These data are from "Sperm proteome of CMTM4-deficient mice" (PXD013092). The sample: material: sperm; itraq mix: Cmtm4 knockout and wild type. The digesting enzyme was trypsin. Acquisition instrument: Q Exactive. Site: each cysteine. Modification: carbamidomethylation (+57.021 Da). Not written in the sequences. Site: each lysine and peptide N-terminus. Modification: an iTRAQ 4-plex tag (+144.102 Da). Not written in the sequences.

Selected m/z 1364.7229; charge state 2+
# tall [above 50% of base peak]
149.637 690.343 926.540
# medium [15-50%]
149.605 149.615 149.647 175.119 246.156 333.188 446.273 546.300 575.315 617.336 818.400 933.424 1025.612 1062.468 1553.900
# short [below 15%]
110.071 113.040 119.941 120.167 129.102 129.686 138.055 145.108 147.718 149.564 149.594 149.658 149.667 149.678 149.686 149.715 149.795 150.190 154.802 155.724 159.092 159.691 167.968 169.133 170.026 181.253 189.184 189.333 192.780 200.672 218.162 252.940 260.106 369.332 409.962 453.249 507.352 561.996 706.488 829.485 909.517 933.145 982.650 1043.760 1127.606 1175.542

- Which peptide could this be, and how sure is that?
  TSIEDQDELSSLLQVPLVAGTVNR (99%)

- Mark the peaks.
  tag ion = 145.108, y1 = 175.119, a1 = 218.162, b1 = 246.156, b2 = 333.188, b3 = 446.273, y5 = 546.300, b4 = 575.315, y6 = 617.336, b5 = 690.343, b6 = 818.400, y8 = 829.485, y9-NH3 = 909.517, y9 = 926.540, b7 = 933.424, y10 = 1025.612, b8 = 1062.468, b9 = 1175.542, y15 = 1553.900

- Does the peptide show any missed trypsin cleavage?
  None present.